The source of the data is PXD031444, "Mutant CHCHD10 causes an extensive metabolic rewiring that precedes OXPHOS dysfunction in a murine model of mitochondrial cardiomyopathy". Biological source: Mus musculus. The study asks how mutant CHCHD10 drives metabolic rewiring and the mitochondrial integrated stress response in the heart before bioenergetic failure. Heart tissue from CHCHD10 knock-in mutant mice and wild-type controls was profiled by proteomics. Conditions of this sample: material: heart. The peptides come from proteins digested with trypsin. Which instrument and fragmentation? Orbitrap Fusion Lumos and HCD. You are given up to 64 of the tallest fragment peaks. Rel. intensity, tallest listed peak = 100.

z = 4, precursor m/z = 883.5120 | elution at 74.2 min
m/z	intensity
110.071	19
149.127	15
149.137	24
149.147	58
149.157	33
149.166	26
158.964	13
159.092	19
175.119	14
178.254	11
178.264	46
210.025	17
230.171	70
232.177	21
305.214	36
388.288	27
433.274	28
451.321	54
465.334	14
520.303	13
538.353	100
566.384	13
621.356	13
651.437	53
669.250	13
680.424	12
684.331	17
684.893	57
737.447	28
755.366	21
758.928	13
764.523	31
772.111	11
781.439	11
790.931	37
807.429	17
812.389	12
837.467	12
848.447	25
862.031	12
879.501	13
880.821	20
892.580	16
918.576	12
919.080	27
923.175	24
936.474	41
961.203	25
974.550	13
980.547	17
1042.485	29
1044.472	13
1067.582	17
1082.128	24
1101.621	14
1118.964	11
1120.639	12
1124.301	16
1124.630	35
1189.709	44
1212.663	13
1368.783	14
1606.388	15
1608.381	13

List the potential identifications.
(tmtpro)-QSTWEK(tmtpro)PDDLK(tmtpro)TPAEQLLSK(tmtpro) (99%)

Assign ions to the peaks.
y2 538.353
b6++ 684.893
y1 451.321
y3 651.437
y8 1189.709
b5 936.474
b8++ 790.931
tag ion 305.214
y4 764.523
b1 433.274
b9++ 848.447
y14++ 1082.128
b16+++ 923.175
imm(W) 159.092
b4 807.429
y5 892.580
b6 1368.783
b3 621.356
b2 520.303
internal PDDLK(tmtpro)T 974.550
b14+++ 837.467
y11++ 918.576
y10++ 862.031
b12+++ 781.439

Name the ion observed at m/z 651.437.
The ion y3 gives the peak at m/z 651.437; it corresponds to the last 3 residues (LSK), charge 1+.

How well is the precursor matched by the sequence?
Compared with the calculated m/z (883.5107), the error amounts to +1.4 ppm.